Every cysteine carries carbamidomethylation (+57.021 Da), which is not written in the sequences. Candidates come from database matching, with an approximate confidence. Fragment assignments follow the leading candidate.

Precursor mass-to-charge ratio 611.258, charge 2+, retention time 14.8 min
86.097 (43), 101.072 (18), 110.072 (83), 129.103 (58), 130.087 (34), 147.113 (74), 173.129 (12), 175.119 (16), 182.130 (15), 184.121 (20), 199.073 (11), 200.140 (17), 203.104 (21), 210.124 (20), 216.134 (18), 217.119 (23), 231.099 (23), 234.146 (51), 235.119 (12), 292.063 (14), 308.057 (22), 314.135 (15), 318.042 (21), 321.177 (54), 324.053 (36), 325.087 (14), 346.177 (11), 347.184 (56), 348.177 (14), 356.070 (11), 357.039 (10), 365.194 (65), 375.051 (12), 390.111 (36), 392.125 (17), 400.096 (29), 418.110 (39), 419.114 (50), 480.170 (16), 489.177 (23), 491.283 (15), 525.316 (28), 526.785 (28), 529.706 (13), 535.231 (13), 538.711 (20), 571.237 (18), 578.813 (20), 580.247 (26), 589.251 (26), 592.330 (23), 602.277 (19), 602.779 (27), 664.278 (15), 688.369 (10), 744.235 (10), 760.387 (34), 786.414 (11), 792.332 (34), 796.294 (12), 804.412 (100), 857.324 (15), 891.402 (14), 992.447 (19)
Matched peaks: Imm-L/I 86.10, a1 101.07, Imm-H 110.07, y1-H2O 129.10, y1-NH3 130.09, y1 147.11, a2 200.14, b2-H2O 210.12, y2-H2O 216.13, y2-NH3 217.12, y2 234.15, y3 321.18, b3-H2O 347.18, b3 365.19, y9-NH3^2+ 489.18, y5 491.28, y10-NH3^2+ 538.71, y6 592.33, y8 857.32
Top candidate: QVHPDTGISSK + an iron(III) ion in place of three protons (+52.911 Da) (site open)
Probability correct: 90%
Other contenders: nothing close
Observed mass: 1220.501 Da

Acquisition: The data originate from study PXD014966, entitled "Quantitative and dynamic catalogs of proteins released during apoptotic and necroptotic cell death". Species of origin: Homo sapiens. Sample conditions: time: 1 h; method: label-free. Protein digestion was performed with trypsin. Fragmentation technique: HCD.